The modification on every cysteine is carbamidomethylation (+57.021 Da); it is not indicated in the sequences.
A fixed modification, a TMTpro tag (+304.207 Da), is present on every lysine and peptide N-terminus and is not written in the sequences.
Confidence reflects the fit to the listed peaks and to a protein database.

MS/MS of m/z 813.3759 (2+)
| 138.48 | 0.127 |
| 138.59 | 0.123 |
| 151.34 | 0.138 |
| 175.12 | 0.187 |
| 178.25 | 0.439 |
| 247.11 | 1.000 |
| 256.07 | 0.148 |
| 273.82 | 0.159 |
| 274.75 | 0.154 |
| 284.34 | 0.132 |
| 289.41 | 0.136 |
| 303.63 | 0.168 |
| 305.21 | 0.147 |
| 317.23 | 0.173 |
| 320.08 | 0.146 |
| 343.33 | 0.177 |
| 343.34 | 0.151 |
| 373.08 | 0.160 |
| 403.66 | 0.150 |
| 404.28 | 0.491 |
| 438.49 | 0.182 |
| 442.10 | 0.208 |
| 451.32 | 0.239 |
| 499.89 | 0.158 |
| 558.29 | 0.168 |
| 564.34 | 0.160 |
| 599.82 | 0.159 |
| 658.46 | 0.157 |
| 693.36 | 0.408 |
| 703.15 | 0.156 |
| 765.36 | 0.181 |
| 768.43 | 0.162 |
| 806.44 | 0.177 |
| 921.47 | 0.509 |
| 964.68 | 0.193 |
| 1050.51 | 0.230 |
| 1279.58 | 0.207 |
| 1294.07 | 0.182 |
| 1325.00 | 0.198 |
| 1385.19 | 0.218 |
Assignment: VCELDENNTPM
Reliability: very high
Mass error: -1.5 ppm; Matched intensity: 34%; Bond coverage: 6 of 10; Neutral mass: 1624.737 Da; Termini: one end was not made by the enzyme; Stretches of unproven order: C2-E3, N7-T9, P10-M11
Assigned peaks: y2 = 247.11; tag ion = 305.21; b1 = 404.28; b3 = 693.36; b4 = 806.44; b5 = 921.47; b6 = 1050.51

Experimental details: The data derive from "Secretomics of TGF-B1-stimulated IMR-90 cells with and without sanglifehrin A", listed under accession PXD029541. The analysed material came from Homo sapiens. The sample: strain: IMR-90; material: lung fibroblast culture supernatant (secretome); method: TMT multiplexed, Orbitrap Fusion Lumos; extract: tryptic peptides. Peptides were produced with trypsin as the protease.